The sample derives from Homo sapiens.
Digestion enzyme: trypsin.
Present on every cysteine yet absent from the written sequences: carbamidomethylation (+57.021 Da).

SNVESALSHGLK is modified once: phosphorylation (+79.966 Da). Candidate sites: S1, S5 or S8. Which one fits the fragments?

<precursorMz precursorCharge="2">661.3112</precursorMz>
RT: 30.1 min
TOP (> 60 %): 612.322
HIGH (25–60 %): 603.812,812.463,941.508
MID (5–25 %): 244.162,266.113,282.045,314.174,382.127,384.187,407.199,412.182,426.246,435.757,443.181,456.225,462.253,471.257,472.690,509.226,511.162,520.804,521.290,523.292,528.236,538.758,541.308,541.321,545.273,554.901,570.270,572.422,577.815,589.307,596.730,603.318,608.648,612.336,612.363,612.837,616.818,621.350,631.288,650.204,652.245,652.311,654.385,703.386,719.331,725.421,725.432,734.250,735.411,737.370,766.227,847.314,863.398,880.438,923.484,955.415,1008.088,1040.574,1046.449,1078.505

y11++ at 577.815, y8 at 812.463 and y9 at 941.508 can be matched with the modification on S1, but not with it on S5. The observation of y11++ at 577.815, y8 at 812.463 and y9 at 941.508 is consistent with S1 and inconsistent with S8. The position is S1, as in S[Phospho]NVESALSHGLK.

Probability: 0.99
Peak identities:
612.322 → precursor-H3PO4++
941.508 → y9
812.463 → y8
652.311 → precursor-H2O++
577.815 → y11++
412.182 → b4-H3PO4
541.308 → y5
725.432 → y7
523.292 → y5-H2O
462.253 → y9-H2O++
923.484 → y9-H2O
282.045 → b2
654.385 → y6
1040.574 → y10
471.257 → y9++